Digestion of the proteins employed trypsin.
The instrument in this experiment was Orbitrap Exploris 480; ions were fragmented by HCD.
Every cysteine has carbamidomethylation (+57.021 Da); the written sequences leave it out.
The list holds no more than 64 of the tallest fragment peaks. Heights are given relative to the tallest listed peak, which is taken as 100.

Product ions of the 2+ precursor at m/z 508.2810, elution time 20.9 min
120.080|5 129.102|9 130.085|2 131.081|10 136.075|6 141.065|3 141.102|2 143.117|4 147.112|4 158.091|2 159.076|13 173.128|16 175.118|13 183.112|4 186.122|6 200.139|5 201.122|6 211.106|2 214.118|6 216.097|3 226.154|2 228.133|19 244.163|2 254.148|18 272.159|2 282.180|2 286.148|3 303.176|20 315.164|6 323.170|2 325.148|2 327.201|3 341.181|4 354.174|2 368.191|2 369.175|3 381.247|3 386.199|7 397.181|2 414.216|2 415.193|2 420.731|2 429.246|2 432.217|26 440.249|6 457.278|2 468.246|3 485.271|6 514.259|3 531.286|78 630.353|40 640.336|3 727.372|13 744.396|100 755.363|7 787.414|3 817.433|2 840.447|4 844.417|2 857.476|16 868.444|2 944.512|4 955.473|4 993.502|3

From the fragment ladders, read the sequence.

With m/z 508.2810 and charge 2+, the precursor has a neutral mass of 1014.547 Da.

From a start of water plus a proton (19.018), the y ions read from the C-terminal end:
y1 175.118: +156.100 = R
y2 303.176: +128.058 = Q
y3 432.217: +129.041 = E
y4 531.286: +99.069 = V
y5 630.353: +99.067 = V
y6 744.396: +114.043 = N
y7 857.476: +113.080 = L/I
y8 944.512: +87.036 = S
Gap between the last y ion and the whole peptide (MH+): 71.04 = A

Beginning at a proton (1.007), read the b ions from the N-terminus:
b2 159.076: +158.069 = perhaps A + S, or G + T (order unknown)
b3 272.159: +113.083 = L/I
b4 386.199: +114.040 = N
b5 485.271: +99.072 = V

Result: ASINVVEQR, 1014.546 Da (calculated). Note that the steps do not separate L from I.

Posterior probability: 0.99
Peak annotations:
131.081 → a2
141.065 → b2-H2O
158.091 → y1-NH3
159.076 → b2
173.128 → internal-SI-CO
175.118 → y1
183.112 → internal-SI-H2O
186.122 → internal-NV-CO
200.139 → internal-IN-CO
201.122 → internal-SI
214.118 → internal-NV
228.133 → internal-IN
244.163 → a3
254.148 → b3-H2O
272.159 → b3
286.148 → y2-NH3
303.176 → y2
315.164 → internal-SIN
327.201 → internal-INV
368.191 → b4-H2O
369.175 → b4-NH3
386.199 → b4
415.193 → y3-NH3
420.731 → y7-NH3(2+)
429.246 → y7(2+)
432.217 → y3
457.278 → a5
468.246 → b5-NH3
485.271 → b5
514.259 → y4-NH3
531.286 → y4
630.353 → y5
727.372 → y6-NH3
744.396 → y6
840.447 → y7-NH3
857.476 → y7
944.512 → y8